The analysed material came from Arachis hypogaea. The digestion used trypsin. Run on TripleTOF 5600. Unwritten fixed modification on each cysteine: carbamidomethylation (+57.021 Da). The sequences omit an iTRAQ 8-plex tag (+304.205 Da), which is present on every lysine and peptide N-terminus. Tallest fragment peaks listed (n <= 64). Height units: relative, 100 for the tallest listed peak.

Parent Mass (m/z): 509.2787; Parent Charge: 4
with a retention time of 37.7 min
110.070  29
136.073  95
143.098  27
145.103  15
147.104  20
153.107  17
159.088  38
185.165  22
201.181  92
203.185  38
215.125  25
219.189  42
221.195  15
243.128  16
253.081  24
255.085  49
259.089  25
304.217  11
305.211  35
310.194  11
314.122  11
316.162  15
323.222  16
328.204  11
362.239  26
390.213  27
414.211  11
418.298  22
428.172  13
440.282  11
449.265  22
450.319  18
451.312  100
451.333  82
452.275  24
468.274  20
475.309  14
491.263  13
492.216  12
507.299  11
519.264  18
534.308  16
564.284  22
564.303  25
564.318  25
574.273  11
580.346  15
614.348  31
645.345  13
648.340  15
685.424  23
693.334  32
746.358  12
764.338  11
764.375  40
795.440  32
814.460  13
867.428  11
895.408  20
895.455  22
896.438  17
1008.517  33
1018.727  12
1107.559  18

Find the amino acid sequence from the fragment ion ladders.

With m/z 509.2787 and charge 4+, the precursor has a neutral mass of 2033.086 Da.

Take water plus a proton (19.018) as the start and read the y series from the C-terminus:
y1 451.312: +432.294 = K(+304.21)
y3 685.424: +234.112 = a gap that fits A + Y, or F + S, or H + P (order open)
y4 814.460: +129.036 = E
Delta (MH+ - last y): 1219.63 = an unresolved gap

Stepping through the b ions from the N-terminus, beginning from a proton (1.007):
b1 362.239: +361.232 = G with the terminal +304.21
b2 449.265: +87.026 = S
b3 564.284: +115.019 = maybe D
b4 693.334: +129.050 = E
b5 764.375: +71.041 = A
b6 895.408: +131.033 = M
b8 1107.559: +212.151 = a gap that fits L/I + V (order open)

Given the precursor mass, the b ion at 1107.559 and the y ion at 814.460 break bonds that are 113.08 apart: L/I

Partial sequence: GS[gap 115.019]EAM[gap 212.151]LE[gap 234.112]K. Each L may be isoleucine.

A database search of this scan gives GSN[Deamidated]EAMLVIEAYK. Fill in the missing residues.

Gap 115.019 -> N[Deamidated] (115.027)
Gap 212.151 -> LV (212.152)
Gap 234.112 -> AY (234.100)
The peptide's calculated mass is 2033.096 Da.

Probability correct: 0.98
Marked peaks: {"imm. Y": 136.073, "cleaved tag": 305.211, "b_1": 362.239, "b_2": 449.265, "y_1": 451.312, "b_3": 564.284, "y_3": 685.424, "b_4": 693.334, "b_5-H2O": 746.358, "b_5": 764.375, "y_4": 814.460, "b_6": 895.408, "b_7": 1008.517, "b_8": 1107.559}